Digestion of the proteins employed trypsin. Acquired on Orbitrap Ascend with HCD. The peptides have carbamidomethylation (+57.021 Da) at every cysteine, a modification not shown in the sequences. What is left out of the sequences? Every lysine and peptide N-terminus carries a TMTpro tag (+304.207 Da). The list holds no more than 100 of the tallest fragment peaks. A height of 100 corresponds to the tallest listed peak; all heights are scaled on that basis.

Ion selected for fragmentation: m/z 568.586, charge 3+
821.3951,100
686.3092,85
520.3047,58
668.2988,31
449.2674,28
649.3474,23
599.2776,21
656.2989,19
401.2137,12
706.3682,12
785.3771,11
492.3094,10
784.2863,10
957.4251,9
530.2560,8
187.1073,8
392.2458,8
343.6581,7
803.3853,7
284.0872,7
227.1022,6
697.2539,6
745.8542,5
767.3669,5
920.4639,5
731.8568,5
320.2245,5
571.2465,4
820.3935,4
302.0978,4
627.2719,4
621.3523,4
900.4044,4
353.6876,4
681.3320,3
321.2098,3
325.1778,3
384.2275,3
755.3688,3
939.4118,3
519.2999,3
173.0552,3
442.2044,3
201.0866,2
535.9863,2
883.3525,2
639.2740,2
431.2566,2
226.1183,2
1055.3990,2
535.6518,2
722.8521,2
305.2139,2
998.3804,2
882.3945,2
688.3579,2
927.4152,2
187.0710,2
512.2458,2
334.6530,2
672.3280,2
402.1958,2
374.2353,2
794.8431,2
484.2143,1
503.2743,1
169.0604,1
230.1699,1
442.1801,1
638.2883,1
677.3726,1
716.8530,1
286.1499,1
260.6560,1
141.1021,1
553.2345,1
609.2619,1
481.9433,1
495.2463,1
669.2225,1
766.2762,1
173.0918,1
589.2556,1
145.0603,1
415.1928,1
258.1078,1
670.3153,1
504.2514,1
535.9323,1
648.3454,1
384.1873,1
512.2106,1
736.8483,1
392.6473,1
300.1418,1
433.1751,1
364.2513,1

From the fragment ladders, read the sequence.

The uncharged mass of the precursor at m/z 568.586 (3+) is 1702.736 Da.

Reading the y ions from the C-terminus, with water plus a proton (19.018) as the start:
y(n) 401.2137: +382.1959 = an unread stretch
y(n) 530.2560: +129.0423 = E
y(n) 697.2539: +166.9979 = S(+79.97)
y(n) 784.2863: +87.0324 = S
y(n) 883.3525: +99.0662 = V
y(n) 998.3804: +115.0279 = D
y(n) 1055.3990: +57.0186 = G
Going from the last y ion to the whole peptide (MH+): 648.34 = an unread stretch

Reading from the N-terminal end, the b series starts at a proton (1.007):
b1 392.2458: +391.2385 = S with the terminal +304.21
b2 449.2674: +57.0216 = G
b3 520.3047: +71.0373 = A
b4 649.3474: +129.0427 = E
b5 706.3682: +57.0208 = G
b6 821.3951: +115.0269 = D
b7 920.4639: +99.0688 = V

From these steps alone: SGAEGDVSS(ph)E<gap 382.1959>.

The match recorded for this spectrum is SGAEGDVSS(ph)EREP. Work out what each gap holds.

382.1959 Da is REP, whose residues add up to 382.196.
Peptide mass: 1702.737 Da (calculated).

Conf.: high
Marked peaks:
145.0603  int. GD-CO
169.0604  int. EG-H2O
173.0552  int. GD
173.0918  int. AE-CO
187.0710  int. EG
187.1073  int. VS
201.0866  int. AE
227.1022  y2-H2O+
258.1078  int. GAE
284.0872  int. EGD-H2O
286.1499  int. ER
300.1418  y5-H3PO4++
302.0978  int. EGD
305.2139  cleaved tag
343.6581  y6-H3PO4++
364.2513  a1+
384.1873  y3-NH3+
392.2458  b1+
392.6473  y6++
401.2137  y3+
415.1928  int. ERE
431.2566  b2-H2O+
433.1751  y7-H2O++
442.1801  y7++
449.2674  b2+
492.3094  a3+
512.2458  y4-H2O+
520.3047  b3+
530.2560  y4+
535.9323  p-H3PO4+++
599.2776  y5-H3PO4+
621.3523  a4+
649.3474  b4+
681.3320  b11-H3PO4++
686.3092  y6-H3PO4+
688.3579  b5-H2O+
697.2539  y5+
706.3682  b5+
745.8542  b12-H3PO4++
766.2762  y6-H2O+
784.2863  y6+
785.3771  y7-H3PO4+
794.8431  b12++
803.3853  b6-H2O+
821.3951  b6+
883.3525  y7+
900.4044  y8-H3PO4+
920.4639  b7+
957.4251  y9-H3PO4+
998.3804  y8+
1055.3990  y9+